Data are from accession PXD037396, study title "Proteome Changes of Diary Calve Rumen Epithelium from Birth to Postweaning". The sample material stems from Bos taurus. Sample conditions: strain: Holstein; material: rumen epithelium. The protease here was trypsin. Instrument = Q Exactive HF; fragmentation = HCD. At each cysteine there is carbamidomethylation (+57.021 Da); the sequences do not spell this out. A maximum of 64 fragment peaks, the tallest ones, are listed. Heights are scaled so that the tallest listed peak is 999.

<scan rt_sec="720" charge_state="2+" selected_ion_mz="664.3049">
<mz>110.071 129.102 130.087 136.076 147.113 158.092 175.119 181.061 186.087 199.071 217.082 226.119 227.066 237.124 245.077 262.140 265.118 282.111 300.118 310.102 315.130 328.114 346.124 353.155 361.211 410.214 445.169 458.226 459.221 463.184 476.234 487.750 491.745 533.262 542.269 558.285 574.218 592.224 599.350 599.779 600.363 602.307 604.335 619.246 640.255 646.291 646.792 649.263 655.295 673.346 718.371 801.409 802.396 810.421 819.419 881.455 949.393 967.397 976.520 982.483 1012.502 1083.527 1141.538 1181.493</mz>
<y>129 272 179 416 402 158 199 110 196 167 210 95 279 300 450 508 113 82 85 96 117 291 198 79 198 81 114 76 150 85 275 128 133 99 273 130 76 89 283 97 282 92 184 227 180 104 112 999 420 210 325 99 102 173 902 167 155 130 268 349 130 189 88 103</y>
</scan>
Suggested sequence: EDTYTNKDVDK
Match confidence: 0.99
PTMs: none; Monoisotopic mass: 1326.5939 Da; Precursor error: +1.0 ppm; Intensity explained: 60%; Backbone bonds with an ion: 10 of 10; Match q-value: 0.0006; Protein: Hydroxymethylglutaryl-CoA synthase, mitochondrial (HMGCS2, Q2KIE6); Protein positions: 344-354; Termini: one end was not made by the enzyme; Order not shown by the fragments: none
Marked peaks:
ion	m/z
y1-H2O	129.102
y1-NH3	130.087
immonium Y	136.076
y1	147.113
a2	217.082
b2-H2O	227.066
int. TY-CO	237.124
b2	245.077
y2	262.140
int. TY	265.118
b3-H2O	328.114
b3	346.124
y3	361.211
y7(2+)	410.214
y4-H2O	458.226
int. TNKD	459.221
y4	476.234
y8(2+)	491.745
y9-H2O(2+)	533.262
y9(2+)	542.269
b5-H2O	592.224
y10(2+)	599.779
y5	604.335
precursor-H2O(2+)	655.295
y6	718.371
y7-H2O	801.409
y7-NH3	802.396
y7	819.419
b8-H2O	949.393
b8	967.397
y8	982.483
y9	1083.527
b10	1181.493